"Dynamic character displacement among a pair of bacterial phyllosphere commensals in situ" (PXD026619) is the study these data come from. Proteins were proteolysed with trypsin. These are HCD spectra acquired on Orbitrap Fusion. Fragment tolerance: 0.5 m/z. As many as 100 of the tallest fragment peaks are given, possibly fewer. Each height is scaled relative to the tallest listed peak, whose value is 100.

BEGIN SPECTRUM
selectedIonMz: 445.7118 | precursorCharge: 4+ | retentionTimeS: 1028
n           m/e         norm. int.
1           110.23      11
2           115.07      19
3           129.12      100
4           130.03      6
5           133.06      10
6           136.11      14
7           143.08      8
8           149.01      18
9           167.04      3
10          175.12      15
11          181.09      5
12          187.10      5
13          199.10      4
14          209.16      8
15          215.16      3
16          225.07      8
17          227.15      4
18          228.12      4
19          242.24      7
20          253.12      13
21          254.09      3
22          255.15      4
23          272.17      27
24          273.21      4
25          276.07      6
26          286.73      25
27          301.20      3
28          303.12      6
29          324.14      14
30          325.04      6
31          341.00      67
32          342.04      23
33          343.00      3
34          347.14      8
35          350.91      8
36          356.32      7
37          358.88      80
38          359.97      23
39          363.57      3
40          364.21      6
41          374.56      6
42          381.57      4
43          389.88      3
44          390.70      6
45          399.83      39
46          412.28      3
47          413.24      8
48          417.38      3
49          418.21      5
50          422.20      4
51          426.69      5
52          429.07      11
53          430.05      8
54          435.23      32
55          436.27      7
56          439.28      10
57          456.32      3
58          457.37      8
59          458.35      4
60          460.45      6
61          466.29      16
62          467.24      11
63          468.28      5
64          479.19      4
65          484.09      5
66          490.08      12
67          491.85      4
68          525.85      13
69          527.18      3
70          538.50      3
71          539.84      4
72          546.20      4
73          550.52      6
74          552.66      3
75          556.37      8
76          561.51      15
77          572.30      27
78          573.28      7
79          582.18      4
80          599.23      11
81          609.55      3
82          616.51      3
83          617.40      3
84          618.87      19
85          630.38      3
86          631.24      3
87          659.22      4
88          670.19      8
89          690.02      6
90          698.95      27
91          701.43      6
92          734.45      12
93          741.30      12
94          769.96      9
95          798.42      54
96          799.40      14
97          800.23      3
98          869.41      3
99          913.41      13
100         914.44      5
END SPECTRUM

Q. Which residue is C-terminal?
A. Arginine (R)

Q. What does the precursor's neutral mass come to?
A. 1778.818 Da [(m/z − 1.00728) × 4].

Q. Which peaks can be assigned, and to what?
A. 136.11 imm(Y), 175.12 y1, 242.24 b2, 255.15 y2-NH3, 272.17 y2, 286.73 y4++, 399.83 y6++, 418.21 y3-NH3, 435.23 y3, 436.27 y3 13C, 457.37 y7++, 490.08 y12+++, 525.85 y8++, 556.37 y14+++, 561.51 y9++, 572.30 y4, 573.28 y4 13C, 618.87 y10++, 659.22 b6, 698.95 y11++, 701.43 y5, 734.45 y12++, 769.96 y13++, 798.42 y6, 799.40 y6 13C, 913.41 y7, 914.44 y7 13C

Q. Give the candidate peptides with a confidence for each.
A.
1. LKAAC(cam)DAHDPEHYPR 0.99

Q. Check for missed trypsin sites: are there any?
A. After K2; 1 in total.

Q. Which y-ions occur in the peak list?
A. y1, y2, y3, y4, y5, y6, y7, y8, y9, y10, y11, y12, y13 and y14.

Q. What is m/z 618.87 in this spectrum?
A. mz=618.87; ion=y10++; description=the last 10 residues (DAHDPEHYPR), charge 2+

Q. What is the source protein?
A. coproporphyrinogen oxidase (NS258_13525, A0A147J6I9, Sphingomonas sanguinis), residues 160 to 174; number of other genes with the same peptide: 2.